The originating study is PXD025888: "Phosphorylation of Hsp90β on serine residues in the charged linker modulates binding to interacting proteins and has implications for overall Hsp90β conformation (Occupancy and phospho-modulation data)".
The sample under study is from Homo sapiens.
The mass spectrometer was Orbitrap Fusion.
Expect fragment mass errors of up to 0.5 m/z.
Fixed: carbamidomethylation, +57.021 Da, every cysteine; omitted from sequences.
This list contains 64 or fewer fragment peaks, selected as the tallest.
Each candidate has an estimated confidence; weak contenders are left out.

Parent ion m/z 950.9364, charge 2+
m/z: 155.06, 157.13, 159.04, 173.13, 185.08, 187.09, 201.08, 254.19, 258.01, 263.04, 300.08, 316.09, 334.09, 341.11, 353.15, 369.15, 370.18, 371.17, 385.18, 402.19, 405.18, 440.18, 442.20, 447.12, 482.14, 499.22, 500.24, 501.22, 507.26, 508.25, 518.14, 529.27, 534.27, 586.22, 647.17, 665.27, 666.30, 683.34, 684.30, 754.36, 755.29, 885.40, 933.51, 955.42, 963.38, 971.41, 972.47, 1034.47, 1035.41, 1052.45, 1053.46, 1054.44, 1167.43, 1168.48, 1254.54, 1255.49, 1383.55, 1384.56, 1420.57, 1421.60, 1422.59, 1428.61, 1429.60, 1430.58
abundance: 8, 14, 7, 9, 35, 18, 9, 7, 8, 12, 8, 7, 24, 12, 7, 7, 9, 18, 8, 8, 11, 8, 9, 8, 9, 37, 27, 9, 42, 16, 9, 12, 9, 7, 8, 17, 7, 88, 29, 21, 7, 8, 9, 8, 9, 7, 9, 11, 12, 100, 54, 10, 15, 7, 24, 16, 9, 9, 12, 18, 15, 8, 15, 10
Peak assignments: y1 = 155.06, a2 = 157.13, b2 = 185.08, y3 = 385.18, y4 = 442.20, b4 = 447.12, b5 = 518.14, y5 = 529.27, y6 = 586.22, b6 = 647.17, y7-H2O = 665.27, y7 = 683.34, y7 13C = 684.30, y8 = 754.36, y8 13C = 755.29, y18-H2O^2 = 885.40, y10 = 955.42, y11-H2O = 1034.47, y11-NH3 = 1035.41, y11 = 1052.45, y11 13C = 1053.46, y12 = 1167.43, y12 13C = 1168.48, y13 = 1254.54, y13 13C = 1255.49, y14 = 1383.55, y14 13C = 1384.56
Proposed sequence: IAFDAESDPSNAPGSGTEK[Label:13C(6)15N(2)] [99%]
Modified residues: a heavy SILAC label on K19
Chemical formula: C73[13C]6H121N19[15N]2O33
Calculated monoisotopic mass: 1899.8578 Da
Bonds covered: 14 of 18
Protein match: Engulfment and cell motility protein 2 (ELMO2, Q96JJ3)
Position in protein: 322-340
Species: Homo sapiens
Precursor neutral mass: 1899.858 Da